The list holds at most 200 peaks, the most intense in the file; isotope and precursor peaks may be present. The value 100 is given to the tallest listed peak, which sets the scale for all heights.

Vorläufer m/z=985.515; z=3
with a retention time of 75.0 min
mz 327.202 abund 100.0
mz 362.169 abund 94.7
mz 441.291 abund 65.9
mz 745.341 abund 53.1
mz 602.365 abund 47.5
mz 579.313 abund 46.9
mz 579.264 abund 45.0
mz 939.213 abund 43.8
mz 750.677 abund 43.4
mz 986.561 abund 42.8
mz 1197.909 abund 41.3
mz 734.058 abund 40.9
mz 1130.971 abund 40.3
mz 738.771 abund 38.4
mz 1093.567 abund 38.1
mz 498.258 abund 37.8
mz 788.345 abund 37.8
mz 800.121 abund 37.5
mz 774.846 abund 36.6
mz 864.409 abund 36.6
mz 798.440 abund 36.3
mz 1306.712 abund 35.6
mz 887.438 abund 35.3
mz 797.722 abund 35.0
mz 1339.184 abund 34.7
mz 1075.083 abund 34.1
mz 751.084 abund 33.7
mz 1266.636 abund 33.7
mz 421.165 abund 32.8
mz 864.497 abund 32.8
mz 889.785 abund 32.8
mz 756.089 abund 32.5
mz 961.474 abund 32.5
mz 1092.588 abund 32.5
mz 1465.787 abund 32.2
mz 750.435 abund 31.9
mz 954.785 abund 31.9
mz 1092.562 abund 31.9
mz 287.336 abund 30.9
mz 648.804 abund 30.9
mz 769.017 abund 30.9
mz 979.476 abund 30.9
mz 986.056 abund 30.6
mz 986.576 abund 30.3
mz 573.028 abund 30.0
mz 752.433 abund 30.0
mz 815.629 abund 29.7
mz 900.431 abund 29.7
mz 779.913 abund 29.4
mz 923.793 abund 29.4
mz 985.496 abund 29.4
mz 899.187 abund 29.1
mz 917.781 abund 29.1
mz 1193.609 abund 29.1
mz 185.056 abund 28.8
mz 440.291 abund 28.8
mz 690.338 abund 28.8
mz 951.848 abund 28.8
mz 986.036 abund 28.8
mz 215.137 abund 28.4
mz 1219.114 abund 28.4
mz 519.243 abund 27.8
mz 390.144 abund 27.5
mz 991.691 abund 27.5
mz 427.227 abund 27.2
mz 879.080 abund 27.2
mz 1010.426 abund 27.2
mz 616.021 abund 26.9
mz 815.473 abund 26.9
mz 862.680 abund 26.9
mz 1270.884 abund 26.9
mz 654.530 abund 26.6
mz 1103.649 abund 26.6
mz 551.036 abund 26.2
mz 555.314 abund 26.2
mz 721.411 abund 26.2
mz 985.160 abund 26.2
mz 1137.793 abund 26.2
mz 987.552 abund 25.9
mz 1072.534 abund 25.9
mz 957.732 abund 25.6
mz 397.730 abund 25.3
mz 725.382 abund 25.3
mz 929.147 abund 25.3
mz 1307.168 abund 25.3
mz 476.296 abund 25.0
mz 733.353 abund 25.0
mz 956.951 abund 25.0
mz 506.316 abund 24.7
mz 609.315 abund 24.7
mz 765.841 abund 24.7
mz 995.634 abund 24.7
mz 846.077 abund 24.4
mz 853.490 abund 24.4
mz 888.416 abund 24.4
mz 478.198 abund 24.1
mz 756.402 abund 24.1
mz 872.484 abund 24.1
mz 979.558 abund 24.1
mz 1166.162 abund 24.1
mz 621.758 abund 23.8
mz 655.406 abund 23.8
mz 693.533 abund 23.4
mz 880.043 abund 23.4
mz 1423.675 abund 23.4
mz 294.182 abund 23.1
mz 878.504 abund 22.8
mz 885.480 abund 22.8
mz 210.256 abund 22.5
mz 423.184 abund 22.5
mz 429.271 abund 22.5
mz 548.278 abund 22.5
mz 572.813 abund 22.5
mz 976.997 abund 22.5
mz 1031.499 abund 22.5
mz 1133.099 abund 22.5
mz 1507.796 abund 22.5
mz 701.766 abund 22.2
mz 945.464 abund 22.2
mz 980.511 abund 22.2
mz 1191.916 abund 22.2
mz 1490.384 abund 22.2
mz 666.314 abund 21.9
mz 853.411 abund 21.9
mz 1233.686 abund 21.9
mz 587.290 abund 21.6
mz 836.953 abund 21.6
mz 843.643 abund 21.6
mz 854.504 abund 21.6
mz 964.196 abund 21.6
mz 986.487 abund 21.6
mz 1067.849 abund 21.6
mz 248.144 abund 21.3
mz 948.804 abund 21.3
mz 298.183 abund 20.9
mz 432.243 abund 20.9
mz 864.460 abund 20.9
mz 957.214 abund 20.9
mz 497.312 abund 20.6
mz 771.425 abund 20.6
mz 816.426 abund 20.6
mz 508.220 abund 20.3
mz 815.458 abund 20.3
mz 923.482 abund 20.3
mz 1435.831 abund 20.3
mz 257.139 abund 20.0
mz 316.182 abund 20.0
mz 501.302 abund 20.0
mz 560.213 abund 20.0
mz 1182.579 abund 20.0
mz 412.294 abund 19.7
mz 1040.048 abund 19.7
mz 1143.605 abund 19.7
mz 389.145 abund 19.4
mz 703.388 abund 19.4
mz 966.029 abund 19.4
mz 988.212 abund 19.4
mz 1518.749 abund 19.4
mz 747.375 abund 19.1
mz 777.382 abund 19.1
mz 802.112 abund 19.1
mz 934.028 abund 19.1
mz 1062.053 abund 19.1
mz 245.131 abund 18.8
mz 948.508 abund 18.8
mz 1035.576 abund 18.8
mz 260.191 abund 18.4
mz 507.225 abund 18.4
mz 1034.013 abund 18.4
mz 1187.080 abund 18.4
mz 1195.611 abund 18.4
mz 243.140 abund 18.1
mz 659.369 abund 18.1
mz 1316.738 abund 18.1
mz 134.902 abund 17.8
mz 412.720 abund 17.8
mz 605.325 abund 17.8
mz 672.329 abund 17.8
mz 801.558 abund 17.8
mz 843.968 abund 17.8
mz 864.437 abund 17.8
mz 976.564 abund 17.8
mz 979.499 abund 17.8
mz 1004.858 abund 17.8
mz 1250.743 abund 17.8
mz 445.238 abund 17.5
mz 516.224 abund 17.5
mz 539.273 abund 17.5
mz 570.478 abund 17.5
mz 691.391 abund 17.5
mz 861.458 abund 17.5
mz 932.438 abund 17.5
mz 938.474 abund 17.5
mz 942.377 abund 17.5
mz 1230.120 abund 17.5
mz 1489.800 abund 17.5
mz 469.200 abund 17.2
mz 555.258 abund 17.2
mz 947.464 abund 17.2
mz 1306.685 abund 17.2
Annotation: y3 +E(+57.02)VK 432.243; y4 +F 579.313; y7 +DGI 864.460; y8 +D 979.476; y9 +I 1092.562; y10 +T 1193.609; y11 +L 1306.712; b3 +NVL 327.202; b4 +I 440.291; b7 +FDL 815.473; b8 +G 872.484; y8-H2O 961.474; y13-NH3 1489.800; y20-NH3^2+ 1062.053; b7-NH3 798.440; b15-NH3 1518.749; a4 412.294; precursor-H2O^3+ 979.499; y9 M+1 1093.567
Matches:
#1 NVLIFDLGGGTFDVSILTIDDGIFE(+57.02)VK, less likely, 35%
Measured neutral mass: 2953.523 Da

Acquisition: Species of origin: Homo sapiens. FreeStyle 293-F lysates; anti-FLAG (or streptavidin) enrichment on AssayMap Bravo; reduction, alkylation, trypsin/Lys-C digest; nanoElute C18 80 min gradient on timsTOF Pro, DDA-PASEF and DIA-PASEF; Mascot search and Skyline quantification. Sample details: strain: FreeStyle 293-F; material: cells; treatment: vehicle (DMSO); time: 10 min. Proteolytic enzyme: trypsin.